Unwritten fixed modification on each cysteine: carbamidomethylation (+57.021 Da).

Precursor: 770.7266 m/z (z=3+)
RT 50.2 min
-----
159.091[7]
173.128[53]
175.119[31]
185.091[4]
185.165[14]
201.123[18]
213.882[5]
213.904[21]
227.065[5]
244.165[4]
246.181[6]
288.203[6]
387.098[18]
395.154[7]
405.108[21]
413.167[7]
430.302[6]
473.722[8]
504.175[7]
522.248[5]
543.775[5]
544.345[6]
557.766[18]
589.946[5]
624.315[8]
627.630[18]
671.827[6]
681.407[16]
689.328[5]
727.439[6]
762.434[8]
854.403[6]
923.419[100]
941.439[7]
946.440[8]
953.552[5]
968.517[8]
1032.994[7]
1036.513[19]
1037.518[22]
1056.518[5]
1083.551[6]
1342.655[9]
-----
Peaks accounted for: y2 +VK 246.181, y4 +LA 430.302, y5 +N 544.345, y6 +H 681.407, y9 +DTW 1083.551, b2 +SL 201.123, b8 946.440, b8^2+ 473.722, b9^2+ +P 522.248, b10^2+ +A 557.766, b12^2+ +LD 671.827, b18^2+ 1032.994, a2 173.128, imm W 159.091
Plausible peptides:
* SLSSHYRDPALDTWHNLAVK, 99%
Mods: none; Error: +1.2 ppm; Intensity explained: 30%; Bonds covered: 10 of 19; Measured neutral mass: 2309.158 Da; Order not fixed by the main ion series: S1-L2, S3-D8, T13-W14, L17-A18, V19-K20

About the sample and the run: Organism of origin: Dreissena polymorpha. The enzyme used for digestion was trypsin. Analysis was carried out on Q Exactive HF.